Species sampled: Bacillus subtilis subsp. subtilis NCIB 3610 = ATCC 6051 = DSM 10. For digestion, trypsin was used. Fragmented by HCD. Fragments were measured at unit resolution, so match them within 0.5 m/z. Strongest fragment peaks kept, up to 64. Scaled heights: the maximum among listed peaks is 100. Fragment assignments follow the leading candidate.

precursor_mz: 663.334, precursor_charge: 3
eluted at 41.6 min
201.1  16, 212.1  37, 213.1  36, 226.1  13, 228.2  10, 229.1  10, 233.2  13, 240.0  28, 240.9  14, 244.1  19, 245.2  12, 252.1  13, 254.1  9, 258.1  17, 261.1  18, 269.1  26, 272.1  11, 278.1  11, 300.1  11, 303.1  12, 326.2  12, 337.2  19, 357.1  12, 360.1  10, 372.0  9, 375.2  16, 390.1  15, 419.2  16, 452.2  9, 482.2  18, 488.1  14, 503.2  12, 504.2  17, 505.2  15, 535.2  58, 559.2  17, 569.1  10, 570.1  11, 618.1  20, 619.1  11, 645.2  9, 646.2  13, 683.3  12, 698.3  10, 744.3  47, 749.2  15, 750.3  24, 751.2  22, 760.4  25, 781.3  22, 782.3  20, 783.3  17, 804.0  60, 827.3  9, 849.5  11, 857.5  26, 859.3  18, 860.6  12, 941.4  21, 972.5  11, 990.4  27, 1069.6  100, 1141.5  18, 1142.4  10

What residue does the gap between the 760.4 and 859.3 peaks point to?
Delta = 98.9; match: valine (V) (residue mass 99.1).

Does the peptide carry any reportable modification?
No modification to report.

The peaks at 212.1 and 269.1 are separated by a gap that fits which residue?
The gap comes to 57.0. The residue that fits is glycine (G), residue mass 57.0.

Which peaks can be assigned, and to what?
303.1 y2; 503.2 y4; 760.4 y6; 859.3 y7; 990.4 y8; 804.0 y13^2; 212.1 b2; 269.1 b3; 252.1 b3-NH3 or y4^2

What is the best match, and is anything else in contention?
NPGIPYENIMVQEAEKR (confidence 99%)

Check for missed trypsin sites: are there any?
Yes: after K16 (1 in all).

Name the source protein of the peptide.
UDP-N-acetylmuramoylalanine--D-glutamate ligase (murD, Q03522), residues 80 to 96.

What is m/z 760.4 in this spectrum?
That's y6 at m/z 760.4, in other words the last 6 residues (QEAEKR), charge 1+.

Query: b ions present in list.
b2 and b3.